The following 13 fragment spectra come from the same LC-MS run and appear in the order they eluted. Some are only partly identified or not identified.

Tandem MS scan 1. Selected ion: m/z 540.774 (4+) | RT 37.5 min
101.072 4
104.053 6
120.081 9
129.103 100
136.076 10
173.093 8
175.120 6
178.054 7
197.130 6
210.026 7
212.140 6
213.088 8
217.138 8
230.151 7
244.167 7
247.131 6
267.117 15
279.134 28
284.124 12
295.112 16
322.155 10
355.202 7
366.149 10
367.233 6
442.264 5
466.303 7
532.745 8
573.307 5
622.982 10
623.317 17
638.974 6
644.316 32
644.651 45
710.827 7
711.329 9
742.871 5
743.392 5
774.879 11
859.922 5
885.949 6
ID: TKPDAVKQEVDRNEDM(+15.99)IR 0.90
PTMs: oxidation on M16
Monoisotopic mass: 2159.0641 Da
Cleavages seen: 5 of 17
Marked peaks: 644.65 -> y16(3+)+i, 644.32 -> y16(3+), 774.88 -> y12(2+), 711.33 -> y11(2+)+i, 532.75 -> y8(2+), 710.83 -> y11(2+), 230.15 -> b2, 212.14 -> b2-18, 175.12 -> y1, 104.05 -> Imm-M, 101.07 -> Imm-Q

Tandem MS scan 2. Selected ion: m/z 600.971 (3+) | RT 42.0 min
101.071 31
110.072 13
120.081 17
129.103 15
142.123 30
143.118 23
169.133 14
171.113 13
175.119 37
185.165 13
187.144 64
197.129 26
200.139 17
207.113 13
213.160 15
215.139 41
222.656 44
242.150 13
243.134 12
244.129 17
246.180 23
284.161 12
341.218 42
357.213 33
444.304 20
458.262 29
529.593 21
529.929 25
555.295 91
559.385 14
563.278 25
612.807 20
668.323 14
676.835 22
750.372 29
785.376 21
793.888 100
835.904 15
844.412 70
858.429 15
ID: ITSFQDHQEVGDIRR 0.99
PTMs: none
Monoisotopic mass: 1799.8915 Da
Cleavages seen: 8 of 14
Marked peaks: 793.89 -> y13(2+), 555.30 -> y9(2+), 844.41 -> y14(2+), 187.14 -> a2, 222.66 -> y3(2+), 215.14 -> b2, 175.12 -> y1, 101.07 -> Imm-Q, 750.37 -> y12(2+), 197.13 -> b2-18, 563.28 -> y14(3+), 529.93 -> y13(3+)+i, 676.84 -> y11(2+), 785.38 -> y13-17(2+), 529.59 -> y13(3+), 444.30 -> y3, 612.81 -> y10(2+), 120.08 -> Imm-F, 835.90 -> y14-17(2+), 668.32 -> y11-17(2+), 110.07 -> Imm-H, 284.16 -> b3-18

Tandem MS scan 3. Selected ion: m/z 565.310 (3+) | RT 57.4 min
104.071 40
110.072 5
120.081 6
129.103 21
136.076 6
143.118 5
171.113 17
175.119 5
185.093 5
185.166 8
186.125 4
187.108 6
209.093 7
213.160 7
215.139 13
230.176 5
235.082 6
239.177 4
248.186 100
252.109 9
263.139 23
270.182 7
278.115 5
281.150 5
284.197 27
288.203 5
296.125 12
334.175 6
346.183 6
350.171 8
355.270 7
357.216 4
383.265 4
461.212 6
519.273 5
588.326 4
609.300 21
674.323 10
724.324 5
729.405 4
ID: NHGPIPILKDPSSYR 0.90
PTMs: none
Monoisotopic mass: 1692.8948 Da
Cleavages seen: 6 of 14
Marked peaks: 609.30 -> y5, 252.11 -> b2, 235.08 -> b2-17, 136.08 -> Imm-Y, 175.12 -> y1, 110.07 -> Imm-H, 519.27 -> b5, 724.32 -> y6, 588.33 -> y10(2+), 729.41 -> b7

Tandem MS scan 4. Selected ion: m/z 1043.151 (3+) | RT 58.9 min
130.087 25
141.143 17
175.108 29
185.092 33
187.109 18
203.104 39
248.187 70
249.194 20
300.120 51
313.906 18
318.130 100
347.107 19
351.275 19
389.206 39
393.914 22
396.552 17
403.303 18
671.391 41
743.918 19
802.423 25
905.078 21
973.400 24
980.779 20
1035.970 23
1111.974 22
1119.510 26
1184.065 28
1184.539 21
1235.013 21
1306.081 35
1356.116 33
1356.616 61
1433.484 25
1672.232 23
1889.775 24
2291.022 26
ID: TTDVTGSVESVETDKGEETNM(+15.99)VMPGDRVK 0.85
PTMs: oxidation on M21
Monoisotopic mass: 3126.4333 Da
Cleavages seen: 8 of 28
Marked peaks: 318.13 -> b3, 1356.62 -> y25(2+)+i, 300.12 -> b3-18, 671.39 -> y6, 203.10 -> b2, 1306.08 -> b25(2+), 185.09 -> b2-18, 1356.12 -> y25(2+), 175.11 -> a2, 1184.07 -> y21(2+), 1119.51 -> y20(2+), 130.09 -> y1-17, 802.42 -> y7, 187.11 -> internal SV

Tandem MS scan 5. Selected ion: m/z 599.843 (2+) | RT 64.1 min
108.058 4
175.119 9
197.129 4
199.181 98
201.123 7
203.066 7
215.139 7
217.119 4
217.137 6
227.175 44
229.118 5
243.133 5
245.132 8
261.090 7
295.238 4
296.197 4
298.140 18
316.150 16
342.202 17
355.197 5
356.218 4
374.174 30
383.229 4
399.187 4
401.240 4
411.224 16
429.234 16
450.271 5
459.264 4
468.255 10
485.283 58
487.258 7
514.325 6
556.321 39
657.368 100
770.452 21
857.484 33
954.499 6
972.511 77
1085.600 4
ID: LLDSLTAPGGVR 0.99
PTMs: none
Monoisotopic mass: 1197.6717 Da
Cleavages seen: 8 of 11
Marked peaks: 657.37 -> y7, 199.18 -> a2, 972.51 -> y10, 485.28 -> y5, 227.18 -> b2, 556.32 -> y6, 857.48 -> y9, 770.45 -> y8, 298.14 -> internal LDS-18, 342.20 -> b3, 316.15 -> internal LDS, 429.23 -> b4, 411.22 -> b4-18, 468.26 -> y5-17, 175.12 -> y1, 203.07 -> internal DS, 215.14 -> internal LT, 201.12 -> internal SL, 954.50 -> y10-18, 229.12 -> internal LD, 1085.60 -> y11, 401.24 -> a4, 383.23 -> internal LTAP, 197.13 -> internal LT-18

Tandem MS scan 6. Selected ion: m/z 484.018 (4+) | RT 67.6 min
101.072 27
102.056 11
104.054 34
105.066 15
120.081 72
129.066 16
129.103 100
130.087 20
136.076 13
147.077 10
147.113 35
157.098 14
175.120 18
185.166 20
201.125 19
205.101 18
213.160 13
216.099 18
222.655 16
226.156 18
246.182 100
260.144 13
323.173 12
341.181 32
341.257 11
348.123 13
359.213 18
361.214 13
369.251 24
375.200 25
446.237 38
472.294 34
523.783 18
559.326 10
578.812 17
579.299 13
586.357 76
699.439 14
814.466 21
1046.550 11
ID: MKVILSSQTMDIPKDVK 0.99
PTMs: none
Monoisotopic mass: 1932.0424 Da
Cleavages seen: 10 of 16
Marked peaks: 246.18 -> y2, 129.10 -> y1-18, 586.36 -> y5, 147.11 -> y1, 472.29 -> b4, 104.05 -> Imm-M, 341.18 -> internal PKD, 101.07 -> Imm-Q, 814.47 -> y7, 185.17 -> internal VI-28, 130.09 -> y1-17, 201.13 -> internal LS, 216.10 -> internal SQ, 226.16 -> internal PK, 359.21 -> b3, 523.78 -> y9(2+), 578.81 -> y10-18(2+), 699.44 -> y6, 213.16 -> internal VI, 579.30 -> y10-17(2+), 348.12 -> internal TMD, 260.14 -> b2, 361.21 -> y3, 341.26 -> internal KVI, 1046.55 -> y9

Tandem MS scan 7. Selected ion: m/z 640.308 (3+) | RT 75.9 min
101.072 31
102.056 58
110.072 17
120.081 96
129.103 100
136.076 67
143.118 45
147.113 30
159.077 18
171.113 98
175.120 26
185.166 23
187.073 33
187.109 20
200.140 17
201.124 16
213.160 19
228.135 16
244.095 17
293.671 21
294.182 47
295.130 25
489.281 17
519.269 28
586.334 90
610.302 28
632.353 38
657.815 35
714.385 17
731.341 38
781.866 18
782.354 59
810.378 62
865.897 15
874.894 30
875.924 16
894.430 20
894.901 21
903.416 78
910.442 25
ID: LGEGTFGEAFKGDGC(+57.02)VFK 0.99
PTMs: carbamidomethylation on C15
Monoisotopic mass: 1917.8931 Da
Cleavages seen: 11 of 17
Marked peaks: 129.10 -> y1-18, 171.11 -> b2, 120.08 -> Imm-F, 903.42 -> y17(2+), 810.38 -> y15(2+), 782.35 -> y7, 102.06 -> Imm-E, 294.18 -> y2, 143.12 -> a2, 731.34 -> y13(2+), 657.82 -> y12(2+), 187.07 -> internal GE, 147.11 -> y1, 874.89 -> y16(2+), 610.30 -> y5, 910.44 -> y8, 894.90 -> y17-17(2+), 781.87 -> y14(2+), 159.08 -> internal GT, 244.10 -> internal GEG, 865.90 -> y16-18(2+)

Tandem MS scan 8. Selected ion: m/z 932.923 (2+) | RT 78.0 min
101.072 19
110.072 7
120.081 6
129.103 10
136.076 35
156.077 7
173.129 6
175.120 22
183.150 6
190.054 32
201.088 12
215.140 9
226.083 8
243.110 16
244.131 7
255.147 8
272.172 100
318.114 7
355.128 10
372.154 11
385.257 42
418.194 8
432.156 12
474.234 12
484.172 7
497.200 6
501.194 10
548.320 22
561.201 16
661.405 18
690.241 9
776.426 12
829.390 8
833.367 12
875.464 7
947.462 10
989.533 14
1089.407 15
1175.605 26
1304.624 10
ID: (+42.01)-M(+15.99)QNEEGENVDLYIPR 0.99
PTMs: acetylation on the N-terminus and oxidation on M1
Monoisotopic mass: 1863.8309 Da
Cleavages seen: 12 of 14
Marked peaks: 272.17 -> y2, 385.26 -> y3, 136.08 -> Imm-Y, 190.05 -> b1, 1175.61 -> y10, 175.12 -> y1, 548.32 -> y4, 101.07 -> Imm-Q, 661.41 -> y5, 561.20 -> b4, 243.11 -> internal QN, 1089.41 -> b9, 989.53 -> y8, 776.43 -> y6, 432.16 -> b3, 372.15 -> internal QNE, 501.19 -> internal QNEE, 690.24 -> b5, 255.15 -> y2-17, 829.39 -> y14-18(2+), 318.11 -> b2, 497.20 -> b4-64

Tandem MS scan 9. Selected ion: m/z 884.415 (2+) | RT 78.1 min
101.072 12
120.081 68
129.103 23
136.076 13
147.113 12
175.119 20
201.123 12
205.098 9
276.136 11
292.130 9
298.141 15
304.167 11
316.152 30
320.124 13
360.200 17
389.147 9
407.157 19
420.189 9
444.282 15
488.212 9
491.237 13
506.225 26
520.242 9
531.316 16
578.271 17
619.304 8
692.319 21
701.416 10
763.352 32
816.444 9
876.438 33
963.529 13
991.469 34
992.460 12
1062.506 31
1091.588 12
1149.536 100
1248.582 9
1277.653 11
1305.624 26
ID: ISDFGVSADLANSMGQR 0.90
PTMs: none
Monoisotopic mass: 1766.8257 Da
Cleavages seen: 14 of 16
Marked peaks: 1149.54 -> y11, 120.08 -> Imm-F, 991.47 -> y9, 876.44 -> y8, 763.35 -> y7, 1062.51 -> y10, 316.15 -> b3, 1305.62 -> y13, 692.32 -> y6, 175.12 -> y1, 407.16 -> internal SDFG, 360.20 -> y3, 578.27 -> y5, 298.14 -> b3-18, 320.12 -> internal DFG, 491.24 -> y4, 101.07 -> Imm-Q, 201.12 -> b2, 304.17 -> internal FGV, 1248.58 -> y12, 520.24 -> b5, 205.10 -> internal FG, 619.30 -> b6
Apparently also in the isolation window: SGFQASVQFDGISPTVK/2 at m/z 884.45, with 147.11 -> y1, 292.13 -> b3, 420.19 -> b4, 444.28 -> y4, 531.32 -> y5, 701.42 -> y7, 816.44 -> y8

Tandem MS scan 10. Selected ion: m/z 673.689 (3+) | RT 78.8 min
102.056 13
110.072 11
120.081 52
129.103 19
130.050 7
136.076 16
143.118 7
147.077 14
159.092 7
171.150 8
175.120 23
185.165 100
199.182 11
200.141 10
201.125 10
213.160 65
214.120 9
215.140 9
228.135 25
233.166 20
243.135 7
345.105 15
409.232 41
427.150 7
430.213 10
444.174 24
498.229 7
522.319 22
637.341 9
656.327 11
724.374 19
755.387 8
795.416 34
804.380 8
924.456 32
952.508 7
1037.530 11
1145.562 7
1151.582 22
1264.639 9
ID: IVVNDDVINLEASDLPHR 0.99
PTMs: none
Monoisotopic mass: 2018.0433 Da
Cleavages seen: 12 of 17
Marked peaks: 185.17 -> a2, 213.16 -> b2, 409.23 -> y3, 795.42 -> y7, 924.46 -> y8, 228.14 -> internal IN, 444.17 -> internal VNDD, 175.12 -> y1, 522.32 -> y4, 1151.58 -> y10, 724.37 -> y6, 345.11 -> internal NDD, 102.06 -> Imm-E, 110.07 -> Imm-H, 1037.53 -> y9, 656.33 -> b6, 200.14 -> internal IN-28, 214.12 -> internal VN, 637.34 -> y5, 215.14 -> internal LE-28, 755.39 -> b7, 243.14 -> internal LE

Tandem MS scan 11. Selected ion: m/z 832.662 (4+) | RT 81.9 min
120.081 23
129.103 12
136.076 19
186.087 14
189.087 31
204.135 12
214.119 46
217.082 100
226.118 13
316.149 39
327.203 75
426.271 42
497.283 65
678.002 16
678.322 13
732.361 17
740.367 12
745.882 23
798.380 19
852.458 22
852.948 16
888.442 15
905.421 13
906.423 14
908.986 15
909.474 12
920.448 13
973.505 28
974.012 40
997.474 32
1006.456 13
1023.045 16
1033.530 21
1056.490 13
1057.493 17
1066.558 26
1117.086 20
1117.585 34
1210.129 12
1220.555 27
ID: RVQLADKYMNEAALGDANADAIAQGNFFEGK 0.60
Marked peaks: 316.15 -> y3-17, 997.47 -> y9, 120.08 -> b2-17(2+), 745.88 -> b13(2+), 798.38 -> y7, 136.08 -> Imm-Y, 678.00 -> b19(3+), 888.44 -> b16(2+), 129.10 -> y1-18, 204.14 -> y2

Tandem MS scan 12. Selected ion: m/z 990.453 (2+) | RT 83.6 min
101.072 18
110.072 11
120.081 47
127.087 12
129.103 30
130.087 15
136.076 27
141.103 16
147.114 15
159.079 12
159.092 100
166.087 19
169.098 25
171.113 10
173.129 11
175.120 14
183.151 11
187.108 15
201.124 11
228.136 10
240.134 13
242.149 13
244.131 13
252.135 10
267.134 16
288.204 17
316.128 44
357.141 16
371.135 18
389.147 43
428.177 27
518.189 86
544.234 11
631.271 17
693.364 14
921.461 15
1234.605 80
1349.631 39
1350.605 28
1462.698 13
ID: SDWEIDPSEIDLSC(+57.02)SVK 0.90
PTMs: carbamidomethylation on C14
Monoisotopic mass: 1978.8830 Da
Cleavages seen: 7 of 16
Marked peaks: 159.09 -> Imm-W, 518.19 -> b4, 1234.61 -> y11, 316.13 -> internal WE, 389.15 -> b3, 1349.63 -> y12, 129.10 -> y1-18, 169.10 -> internal SV-18, 371.14 -> b3-18, 631.27 -> b5, 187.11 -> internal SV, 921.46 -> y8, 130.09 -> y1-17, 147.11 -> y1, 693.36 -> y6, 1462.70 -> y13, 173.13 -> internal LS-28, 201.12 -> internal LS

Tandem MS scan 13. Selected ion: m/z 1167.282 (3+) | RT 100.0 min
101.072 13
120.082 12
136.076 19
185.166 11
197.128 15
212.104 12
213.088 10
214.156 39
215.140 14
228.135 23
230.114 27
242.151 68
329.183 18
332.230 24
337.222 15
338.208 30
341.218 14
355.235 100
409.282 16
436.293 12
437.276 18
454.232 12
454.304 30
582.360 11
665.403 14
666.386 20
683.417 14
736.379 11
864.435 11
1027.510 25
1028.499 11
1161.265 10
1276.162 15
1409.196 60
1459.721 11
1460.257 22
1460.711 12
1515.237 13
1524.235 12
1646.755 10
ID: QLLVQTPGLGEYISGAILFEETLYQSTTDGKK 0.90
PTMs: none
Monoisotopic mass: 3498.8134 Da
Cleavages seen: 9 of 31
Marked peaks: 355.24 -> b3, 242.15 -> b2, 1409.20 -> y26(2+), 214.16 -> a2, 454.30 -> b4, 338.21 -> b3-17, 230.11 -> internal QT, 1027.51 -> y9, 332.23 -> y3, 228.14 -> internal VQ, 666.39 -> b6-17, 136.08 -> Imm-Y, 437.28 -> b4-17, 329.18 -> internal VQT, 197.13 -> internal TL-18, 337.22 -> b3-18, 215.14 -> internal TL, 341.22 -> internal LVQ, 665.40 -> b6-18, 683.42 -> b6, 101.07 -> a1, 1515.24 -> y28-17(2+), 454.23 -> internal PGLGE, 436.29 -> b4-18, 212.10 -> internal QT-18, 120.08 -> Imm-F, 1459.72 -> y27(2+), 582.36 -> b5, 864.44 -> y8, 736.38 -> y7, 1161.27 -> prec-18(3+)

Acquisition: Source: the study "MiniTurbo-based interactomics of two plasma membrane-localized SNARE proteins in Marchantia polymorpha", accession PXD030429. The sample analysed here came from Marchantia polymorpha. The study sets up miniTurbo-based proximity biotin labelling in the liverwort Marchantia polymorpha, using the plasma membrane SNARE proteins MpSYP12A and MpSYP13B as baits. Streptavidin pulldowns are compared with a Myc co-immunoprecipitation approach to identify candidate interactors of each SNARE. The proteins had been digested by trypsin. The fragmentation method was HCD, and the measurements were made on Q Exactive.